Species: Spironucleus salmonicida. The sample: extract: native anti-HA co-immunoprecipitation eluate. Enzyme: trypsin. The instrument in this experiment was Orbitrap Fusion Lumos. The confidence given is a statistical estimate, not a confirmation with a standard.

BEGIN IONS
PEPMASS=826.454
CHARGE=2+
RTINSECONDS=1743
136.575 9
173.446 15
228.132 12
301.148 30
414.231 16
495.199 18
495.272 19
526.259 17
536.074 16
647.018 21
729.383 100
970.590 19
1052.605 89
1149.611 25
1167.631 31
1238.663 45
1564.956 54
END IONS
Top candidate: SVNIADPLLPSNNIGK (strong, 90%)
Modified residues: none | Theoretical neutral mass: 1650.8941 Da | Intensity explained: 68% | Cleavages seen: 5 of 15 | Source protein: NT_PAP_TUTase domain-containing protein (SS50377_18645, V6LDQ3)
Peak labels: 729.383: y7 | 1052.605: y10 | 1238.663: y12 | 1167.631: y11 | 301.148: b3 | 1149.611: y11-18 | 526.259: internal-PSNNI | 414.231: b4 | 228.132: internal-NI